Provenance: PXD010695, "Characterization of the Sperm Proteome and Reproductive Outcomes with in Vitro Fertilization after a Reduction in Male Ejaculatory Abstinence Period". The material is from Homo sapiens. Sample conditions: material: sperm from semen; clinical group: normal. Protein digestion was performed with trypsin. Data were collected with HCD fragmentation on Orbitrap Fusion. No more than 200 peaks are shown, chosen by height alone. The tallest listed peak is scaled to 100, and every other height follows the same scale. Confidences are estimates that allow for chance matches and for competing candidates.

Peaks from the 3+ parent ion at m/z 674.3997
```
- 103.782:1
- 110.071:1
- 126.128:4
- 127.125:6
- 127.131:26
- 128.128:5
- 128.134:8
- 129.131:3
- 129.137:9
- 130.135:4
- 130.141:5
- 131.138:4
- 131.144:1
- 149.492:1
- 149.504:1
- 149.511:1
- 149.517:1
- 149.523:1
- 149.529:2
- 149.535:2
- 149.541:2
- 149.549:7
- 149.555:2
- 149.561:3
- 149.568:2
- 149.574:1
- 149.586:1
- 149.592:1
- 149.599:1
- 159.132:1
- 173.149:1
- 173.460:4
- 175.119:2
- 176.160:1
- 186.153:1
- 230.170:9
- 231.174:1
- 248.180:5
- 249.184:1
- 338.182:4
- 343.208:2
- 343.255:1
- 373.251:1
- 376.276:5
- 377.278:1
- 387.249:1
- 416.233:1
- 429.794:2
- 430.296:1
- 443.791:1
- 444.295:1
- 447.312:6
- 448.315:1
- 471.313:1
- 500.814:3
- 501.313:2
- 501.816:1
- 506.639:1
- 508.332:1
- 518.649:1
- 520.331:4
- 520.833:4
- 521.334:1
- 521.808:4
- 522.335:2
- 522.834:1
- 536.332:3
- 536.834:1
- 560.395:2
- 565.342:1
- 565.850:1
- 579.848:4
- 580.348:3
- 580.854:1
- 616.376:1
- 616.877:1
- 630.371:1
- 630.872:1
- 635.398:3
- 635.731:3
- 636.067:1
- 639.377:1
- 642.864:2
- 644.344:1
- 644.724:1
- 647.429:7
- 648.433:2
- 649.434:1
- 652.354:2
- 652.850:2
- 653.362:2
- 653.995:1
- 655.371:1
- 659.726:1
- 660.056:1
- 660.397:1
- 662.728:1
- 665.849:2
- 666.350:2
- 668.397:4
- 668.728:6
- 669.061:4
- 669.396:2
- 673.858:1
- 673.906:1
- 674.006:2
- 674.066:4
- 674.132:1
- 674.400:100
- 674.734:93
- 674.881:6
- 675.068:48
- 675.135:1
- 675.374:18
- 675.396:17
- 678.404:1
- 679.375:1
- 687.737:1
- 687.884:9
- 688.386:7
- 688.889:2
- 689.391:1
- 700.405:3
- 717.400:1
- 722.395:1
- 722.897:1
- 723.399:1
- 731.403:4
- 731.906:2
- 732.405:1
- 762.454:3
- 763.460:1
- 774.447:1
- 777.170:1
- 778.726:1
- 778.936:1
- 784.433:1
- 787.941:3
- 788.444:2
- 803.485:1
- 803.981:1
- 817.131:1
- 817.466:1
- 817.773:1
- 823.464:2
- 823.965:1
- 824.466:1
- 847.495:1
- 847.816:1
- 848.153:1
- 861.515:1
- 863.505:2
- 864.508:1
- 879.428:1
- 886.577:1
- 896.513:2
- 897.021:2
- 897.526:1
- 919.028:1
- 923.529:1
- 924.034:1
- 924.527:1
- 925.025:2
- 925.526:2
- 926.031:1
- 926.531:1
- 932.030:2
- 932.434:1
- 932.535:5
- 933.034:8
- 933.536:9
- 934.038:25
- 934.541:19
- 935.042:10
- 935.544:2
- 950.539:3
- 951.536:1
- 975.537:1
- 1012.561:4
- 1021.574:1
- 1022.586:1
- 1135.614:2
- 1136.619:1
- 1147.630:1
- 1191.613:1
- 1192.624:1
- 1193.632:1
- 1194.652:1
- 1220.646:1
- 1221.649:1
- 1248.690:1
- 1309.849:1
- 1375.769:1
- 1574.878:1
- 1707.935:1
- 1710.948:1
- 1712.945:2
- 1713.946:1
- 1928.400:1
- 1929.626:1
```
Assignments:
ion	m/z
reporter	126.128
reporter	127.125
reporter	127.131
reporter	128.128
reporter	128.134
reporter	129.131
reporter	129.137
reporter	130.135
reporter	130.141
reporter	131.138
reporter	131.144
cleaved tag	230.170
cleaved tag iso1	231.174
y1	376.276
y1 iso1	377.278
b3²⁺	387.249
b2	416.233
b4²⁺	443.791
b4²⁺ iso1	444.295
y2	447.312
y2 iso1	448.315
b5²⁺	500.814
b5²⁺ iso1	501.313
b5²⁺ iso2	501.816
b6²⁺	536.332
b6²⁺ iso1	536.834
y3	560.395
b7²⁺	579.848
b7²⁺ iso1	580.348
b7²⁺ iso2	580.854
b8²⁺	630.371
b8²⁺ iso1	630.872
y4	647.429
y4 iso1	648.433
y4 iso2	649.434
prec-H2O³⁺	668.397
prec-NH3³⁺	668.728
prec-NH3³⁺ iso1	669.061
prec-NH3³⁺ iso2	669.396
prec³⁺	674.400
prec³⁺ iso1	674.734
prec³⁺ iso2	675.068
b9-NH3²⁺	679.375
b9²⁺	687.884
b9²⁺ iso1	688.386
b9²⁺ iso2	688.889
b9²⁺ iso3	689.391
b10-H2O²⁺	722.395
b10-H2O²⁺ iso1	722.897
b10-H2O²⁺ iso2	723.399
b10²⁺	731.403
b10²⁺ iso1	731.906
b10²⁺ iso2	732.405
y5	762.454
y5 iso1	763.460
b11-H2O²⁺	778.936
b11²⁺	787.941
b11²⁺ iso1	788.444
y11²⁺	803.485
y11²⁺ iso1	803.981
b12²⁺	823.464
b12²⁺ iso1	823.965
b12²⁺ iso2	824.466
y6	863.505
y6 iso1	864.508
b4	886.577
y7-H2O	932.535
y7	950.539
y7 iso1	951.536
y8	1021.574
y8 iso1	1022.586
y9	1135.614
y9 iso1	1136.619
y10	1248.690
b11	1574.878
Interpretation: [TMT6plex]-GEK[TMT6plex]INASTDSLAK[TMT6plex]
Assignment confidence: 99%
Could also be: nothing close
Formula: C79[13C]12H156N19[15N]3O28
Explained intensity: 62%
Bond coverage: 11 of 12
From protein: A-kinase anchor protein 4 (AKAP4, Q5JQC9)
Neutral mass: 2020.177 Da
Stretches of unproven order: G1-E2